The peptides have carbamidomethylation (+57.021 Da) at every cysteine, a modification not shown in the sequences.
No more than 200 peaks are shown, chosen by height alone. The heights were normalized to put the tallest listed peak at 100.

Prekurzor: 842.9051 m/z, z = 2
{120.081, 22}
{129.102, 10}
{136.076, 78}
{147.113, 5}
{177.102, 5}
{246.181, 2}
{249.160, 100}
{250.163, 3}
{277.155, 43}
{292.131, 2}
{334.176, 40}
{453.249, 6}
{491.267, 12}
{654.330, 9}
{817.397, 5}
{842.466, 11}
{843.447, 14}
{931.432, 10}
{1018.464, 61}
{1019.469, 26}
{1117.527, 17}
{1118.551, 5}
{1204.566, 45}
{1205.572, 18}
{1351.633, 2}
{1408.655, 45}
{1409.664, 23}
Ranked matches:
  LYGFSVSNYYNMVK - 0.99
Calculated mass: 1683.7967 Da; Cleavages seen: 11 of 13; Source protein: Glutathione S-transferase (PP_0183, Q88RE7); Species: Pseudomonas putida; Measured neutral mass: 1683.796 Da; Residues the ladder does not order: L1-Y2, N11-M12
Interpreted peaks: 120.081 -> Imm-F, 129.102 -> y1-H2O, 136.076 -> Imm-Y, 147.113 -> y1, 246.181 -> y2, 249.160 -> a2, 250.163 -> a2 isotope, 277.155 -> b2, 292.131 -> internal GFS, 334.176 -> b3, 491.267 -> y4, 654.330 -> y5, 817.397 -> y6, 931.432 -> y7, 1018.464 -> y8, 1019.469 -> y8 isotope, 1117.527 -> y9, 1204.566 -> y10, 1205.572 -> y10 isotope, 1351.633 -> y11, 1408.655 -> y12, 1409.664 -> y12 isotope

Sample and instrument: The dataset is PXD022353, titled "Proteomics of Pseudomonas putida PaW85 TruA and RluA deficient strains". organism=Pseudomonas putida KT2440. Sample details: strain: PaW85 (KT2440 isogenic); material: whole cells; genotype: rluA deletion; medium: M9 glucose + casamino acids; time: mid-log phase. Digest: trypsin. Data acquired on LTQ Orbitrap XL.